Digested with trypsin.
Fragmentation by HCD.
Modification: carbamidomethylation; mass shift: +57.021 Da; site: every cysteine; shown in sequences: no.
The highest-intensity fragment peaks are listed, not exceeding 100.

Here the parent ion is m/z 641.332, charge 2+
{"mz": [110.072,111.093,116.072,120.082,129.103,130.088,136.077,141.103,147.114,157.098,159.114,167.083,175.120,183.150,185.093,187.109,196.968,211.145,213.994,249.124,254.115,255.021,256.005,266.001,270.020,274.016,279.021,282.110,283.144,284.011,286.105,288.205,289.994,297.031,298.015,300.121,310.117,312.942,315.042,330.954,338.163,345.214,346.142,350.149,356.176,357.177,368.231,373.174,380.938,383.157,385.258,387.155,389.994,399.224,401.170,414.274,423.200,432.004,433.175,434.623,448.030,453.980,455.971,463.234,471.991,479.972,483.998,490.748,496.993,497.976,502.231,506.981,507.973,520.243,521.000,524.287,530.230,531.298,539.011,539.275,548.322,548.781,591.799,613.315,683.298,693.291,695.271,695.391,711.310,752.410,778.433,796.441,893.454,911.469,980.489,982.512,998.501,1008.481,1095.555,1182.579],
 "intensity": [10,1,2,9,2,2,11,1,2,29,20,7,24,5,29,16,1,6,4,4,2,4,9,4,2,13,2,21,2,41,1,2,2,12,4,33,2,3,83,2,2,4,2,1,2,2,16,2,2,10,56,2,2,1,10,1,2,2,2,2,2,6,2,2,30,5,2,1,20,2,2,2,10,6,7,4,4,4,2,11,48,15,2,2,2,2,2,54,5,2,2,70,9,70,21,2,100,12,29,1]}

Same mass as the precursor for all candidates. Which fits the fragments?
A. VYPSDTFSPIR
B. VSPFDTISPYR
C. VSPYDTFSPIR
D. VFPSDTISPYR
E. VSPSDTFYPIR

Best fit: E

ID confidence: 99%
Interpreted peaks:
  120.082 imm F
  136.077 imm Y
  157.098 internal SP-CO
  159.114 a(2)+
  167.083 internal SP-H2O
  175.120 y(1)+
  183.150 internal PI-CO
  185.093 internal SP
  187.109 b(2)+
  211.145 internal PI
  249.124 internal TF
  282.110 internal PSD-H2O
  288.205 y(2)+
  300.121 internal PSD
  368.231 y(3)-NH3+
  385.258 y(3)+
  387.155 internal SPSD
  401.170 internal PSDT
  490.748 y(8)-H2O++
  531.298 y(4)-NH3+
  539.275 y(9)-H2O++
  548.322 y(4)+
  591.799 y(10)++
  695.391 y(5)+
  778.433 y(6)-H2O+
  796.441 y(6)+
  893.454 y(7)-H2O+
  911.469 y(7)+
  980.489 y(8)-H2O+
  998.501 y(8)+
  1095.555 y(9)+
  1182.579 y(10)+